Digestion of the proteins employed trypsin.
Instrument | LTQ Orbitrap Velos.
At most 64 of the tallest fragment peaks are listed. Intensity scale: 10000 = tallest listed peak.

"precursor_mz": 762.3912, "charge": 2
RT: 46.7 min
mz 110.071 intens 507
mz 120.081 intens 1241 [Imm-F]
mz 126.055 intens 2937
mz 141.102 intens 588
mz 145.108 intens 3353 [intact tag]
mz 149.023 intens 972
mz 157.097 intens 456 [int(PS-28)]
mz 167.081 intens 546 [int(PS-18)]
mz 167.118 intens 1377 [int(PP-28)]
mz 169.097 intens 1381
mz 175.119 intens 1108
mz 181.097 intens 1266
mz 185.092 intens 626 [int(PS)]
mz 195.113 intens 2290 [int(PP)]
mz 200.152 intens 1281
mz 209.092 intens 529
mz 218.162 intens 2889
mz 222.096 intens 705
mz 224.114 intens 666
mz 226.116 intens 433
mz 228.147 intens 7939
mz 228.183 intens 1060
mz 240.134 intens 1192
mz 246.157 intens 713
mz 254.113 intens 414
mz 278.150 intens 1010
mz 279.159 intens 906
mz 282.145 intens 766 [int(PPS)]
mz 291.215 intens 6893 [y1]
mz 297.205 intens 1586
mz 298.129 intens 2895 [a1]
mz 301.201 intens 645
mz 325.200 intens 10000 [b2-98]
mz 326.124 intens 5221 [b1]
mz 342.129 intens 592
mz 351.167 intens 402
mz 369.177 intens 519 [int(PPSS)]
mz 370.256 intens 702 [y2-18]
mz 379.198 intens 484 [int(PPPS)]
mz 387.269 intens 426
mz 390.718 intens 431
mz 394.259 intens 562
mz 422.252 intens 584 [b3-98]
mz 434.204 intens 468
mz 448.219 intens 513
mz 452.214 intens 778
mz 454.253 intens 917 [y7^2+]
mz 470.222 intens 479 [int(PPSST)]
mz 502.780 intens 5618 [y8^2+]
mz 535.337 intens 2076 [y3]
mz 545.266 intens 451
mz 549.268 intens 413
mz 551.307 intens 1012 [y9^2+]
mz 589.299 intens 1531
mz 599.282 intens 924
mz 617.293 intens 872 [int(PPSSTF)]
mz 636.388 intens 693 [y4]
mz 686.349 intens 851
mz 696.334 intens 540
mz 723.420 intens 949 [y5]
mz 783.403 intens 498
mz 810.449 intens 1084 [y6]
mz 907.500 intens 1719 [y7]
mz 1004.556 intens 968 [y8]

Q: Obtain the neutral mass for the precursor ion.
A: It comes to 1522.768 Da, via (m/z − 1.00728) × 2.

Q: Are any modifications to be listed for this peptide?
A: Yes, namely an iTRAQ 4-plex tag on the N-terminus, phosphorylation on T1 and an iTRAQ 4-plex tag on K11.

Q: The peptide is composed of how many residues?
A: 11 residues long.

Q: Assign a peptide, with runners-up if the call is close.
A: {"[+144.1021]-T[+79.9663]PPPPSSTFPK[+144.1021]": "confident"}

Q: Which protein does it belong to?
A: Pleckstrin homology-like domain family B member 2 (PHLDB2, Q86SQ0), residues 550 to 560.